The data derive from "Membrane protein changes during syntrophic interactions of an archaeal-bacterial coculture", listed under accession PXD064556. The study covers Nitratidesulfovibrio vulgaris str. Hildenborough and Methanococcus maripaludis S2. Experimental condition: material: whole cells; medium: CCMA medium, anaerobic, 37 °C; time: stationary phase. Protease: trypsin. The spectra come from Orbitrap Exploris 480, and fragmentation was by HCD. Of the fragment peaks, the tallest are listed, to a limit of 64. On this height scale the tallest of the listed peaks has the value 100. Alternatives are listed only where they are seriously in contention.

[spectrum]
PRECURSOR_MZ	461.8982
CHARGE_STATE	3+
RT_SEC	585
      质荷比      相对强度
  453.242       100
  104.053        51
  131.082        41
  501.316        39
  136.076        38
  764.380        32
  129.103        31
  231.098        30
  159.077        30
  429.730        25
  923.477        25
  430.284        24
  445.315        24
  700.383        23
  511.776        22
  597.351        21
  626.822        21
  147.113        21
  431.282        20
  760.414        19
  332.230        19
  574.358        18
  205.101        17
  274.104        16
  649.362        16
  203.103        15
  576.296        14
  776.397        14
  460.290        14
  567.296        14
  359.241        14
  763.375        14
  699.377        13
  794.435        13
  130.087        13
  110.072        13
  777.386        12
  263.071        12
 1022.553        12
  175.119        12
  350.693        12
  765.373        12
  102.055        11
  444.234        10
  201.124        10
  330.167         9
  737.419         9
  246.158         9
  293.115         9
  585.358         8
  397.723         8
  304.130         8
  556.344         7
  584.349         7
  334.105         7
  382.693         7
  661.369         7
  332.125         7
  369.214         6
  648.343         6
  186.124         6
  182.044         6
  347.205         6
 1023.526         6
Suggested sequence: MTEVYYHANKK [99%]
Monoisotopic mass: 1382.6653 Da; Mass error: +5.4 ppm; Matched intensity: 33%; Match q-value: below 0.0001; Taxon: Methanococcus maripaludis; Precursor neutral mass: 1382.673 Da
Fragment ions:
- y1, 147.113
- y4, 460.290
- y5, 597.351
- y6, 760.414
- y7, 923.477
- y8, 1022.553
- y8^2+, 511.776
- y9^2+, 576.296
- y10^2+, 626.822
- y1-H2O, 129.103
- y1-NH3, 130.087
- y9-H2O^2+, 567.296
- a2, 205.101
- int TEV, 330.167
- imm(E), 102.055
- imm(M), 104.053
- imm(H), 110.072
- imm(Y), 136.076
Likely also present: SADM[Oxidation]AALAR, 2+, precursor 461.23. Ions: b2 159.077, y1 175.119, y2 246.158, b3 274.104, y3 359.241, y5 501.316, y7 763.375